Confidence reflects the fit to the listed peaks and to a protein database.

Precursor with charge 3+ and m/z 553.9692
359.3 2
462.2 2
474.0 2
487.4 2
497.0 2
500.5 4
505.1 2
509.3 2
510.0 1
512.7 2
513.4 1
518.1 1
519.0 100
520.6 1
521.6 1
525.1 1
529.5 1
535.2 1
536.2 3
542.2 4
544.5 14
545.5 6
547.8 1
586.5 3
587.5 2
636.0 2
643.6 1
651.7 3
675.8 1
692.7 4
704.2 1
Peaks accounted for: y5 = 544.5; b13^2+ = 651.7; b6-H2O = 586.5; b10-H2O^2+ = 500.5; y5 M+1 = 545.5
Suggested sequence: LGAHPQQLTAVGQPSR
Chance of being right: 90%
Close rivals: none close
Modifications: none
Formula: C71H118N24O22
Calculated monoisotopic mass: 1658.8853 Da
Explained intensity: 17%
Cleavages seen: 2 of 15
Measured neutral mass: 1658.886 Da
Order not shown by the fragments: L1-V11, G12-Q13, P14-R16

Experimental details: Species sampled: Selaginella moellendorffii. Sample details: run type: fraction series; material: green tissue; extract: native protein extract, size exclusion chromatography; fraction: SEC fraction 06. The proteins were cleaved with trypsin. Mass spectrometer: Orbitrap Fusion Lumos. The fragment scans are low resolution (about ±0.5 m/z).